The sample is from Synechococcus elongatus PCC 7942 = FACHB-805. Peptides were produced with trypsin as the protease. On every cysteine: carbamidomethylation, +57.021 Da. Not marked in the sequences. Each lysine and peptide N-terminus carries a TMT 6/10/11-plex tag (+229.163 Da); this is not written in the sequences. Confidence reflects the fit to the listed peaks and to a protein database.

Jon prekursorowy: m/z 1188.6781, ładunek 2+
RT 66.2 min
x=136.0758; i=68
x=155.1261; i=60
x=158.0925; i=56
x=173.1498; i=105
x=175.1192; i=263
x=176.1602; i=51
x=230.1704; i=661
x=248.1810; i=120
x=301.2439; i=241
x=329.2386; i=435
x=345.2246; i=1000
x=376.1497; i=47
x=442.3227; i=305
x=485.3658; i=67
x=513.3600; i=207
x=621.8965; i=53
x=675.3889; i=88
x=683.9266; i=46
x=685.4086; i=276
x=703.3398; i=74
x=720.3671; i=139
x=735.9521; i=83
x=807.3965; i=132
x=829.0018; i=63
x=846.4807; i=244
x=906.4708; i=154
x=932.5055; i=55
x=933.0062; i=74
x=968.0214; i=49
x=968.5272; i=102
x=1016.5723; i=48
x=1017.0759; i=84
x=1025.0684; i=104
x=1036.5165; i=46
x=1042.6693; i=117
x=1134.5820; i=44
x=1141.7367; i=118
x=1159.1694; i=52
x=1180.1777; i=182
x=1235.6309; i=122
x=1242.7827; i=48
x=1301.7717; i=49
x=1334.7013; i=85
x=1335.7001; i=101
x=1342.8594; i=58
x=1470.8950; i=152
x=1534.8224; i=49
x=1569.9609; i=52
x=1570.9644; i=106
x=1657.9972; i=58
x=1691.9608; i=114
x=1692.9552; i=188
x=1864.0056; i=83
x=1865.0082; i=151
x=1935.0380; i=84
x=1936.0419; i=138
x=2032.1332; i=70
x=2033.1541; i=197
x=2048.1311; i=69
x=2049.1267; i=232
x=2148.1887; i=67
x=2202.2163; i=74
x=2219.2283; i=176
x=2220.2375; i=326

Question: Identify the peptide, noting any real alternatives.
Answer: VLAGDKVTVEVSPYDLGR
Chance of being right: 99%

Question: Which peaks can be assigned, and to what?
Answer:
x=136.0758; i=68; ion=Y immonium
x=155.1261; i=60; ion=?
x=158.0925; i=56; ion=y1-NH3
x=173.1498; i=105; ion=?
x=175.1192; i=263; ion=y1
x=176.1602; i=51; ion=?
x=230.1704; i=661; ion=tag ion
x=248.1810; i=120; ion=?
x=301.2439; i=241; ion=a1
x=329.2386; i=435; ion=b1
x=345.2246; i=1000; ion=y3
x=376.1497; i=47; ion=internal PYD
x=442.3227; i=305; ion=b2
x=485.3658; i=67; ion=a3
x=513.3600; i=207; ion=b3
x=621.8965; i=53; ion=?
x=675.3889; i=88; ion=?
x=683.9266; i=46; ion=?
x=685.4086; i=276; ion=b5
x=703.3398; i=74; ion=y6-NH3
x=720.3671; i=139; ion=y6
x=735.9521; i=83; ion=b10²⁺
x=807.3965; i=132; ion=y7
x=829.0018; i=63; ion=b12²⁺
x=846.4807; i=244; ion=y13²⁺
x=906.4708; i=154; ion=y8
x=932.5055; i=55; ion=y15²⁺
x=933.0062; i=74; ion=y15²⁺ isotope
x=968.0214; i=49; ion=y16²⁺
x=968.5272; i=102; ion=y16²⁺ isotope
x=1016.5723; i=48; ion=b15²⁺
x=1017.0759; i=84; ion=b15²⁺ isotope
x=1025.0684; i=104; ion=?
x=1036.5165; i=46; ion=?
x=1042.6693; i=117; ion=b6
x=1134.5820; i=44; ion=y10
x=1141.7367; i=118; ion=b7
x=1159.1694; i=52; ion=?
x=1180.1777; i=182; ion=p-NH3²⁺
x=1235.6309; i=122; ion=y11
x=1242.7827; i=48; ion=b8
x=1301.7717; i=49; ion=?
x=1334.7013; i=85; ion=y12
x=1335.7001; i=101; ion=y12 isotope
x=1342.8594; i=58; ion=?
x=1470.8950; i=152; ion=b10
x=1534.8224; i=49; ion=?
x=1569.9609; i=52; ion=b11
x=1570.9644; i=106; ion=?
x=1657.9972; i=58; ion=?
x=1691.9608; i=114; ion=y13
x=1692.9552; i=188; ion=y13 isotope
x=1864.0056; i=83; ion=y15
x=1865.0082; i=151; ion=y15 isotope
x=1935.0380; i=84; ion=y16
x=1936.0419; i=138; ion=y16 isotope
x=2032.1332; i=70; ion=b15
x=2033.1541; i=197; ion=?
x=2048.1311; i=69; ion=y17
x=2049.1267; i=232; ion=?
x=2148.1887; i=67; ion=?
x=2202.2163; i=74; ion=?
x=2219.2283; i=176; ion=?
x=2220.2375; i=326; ion=?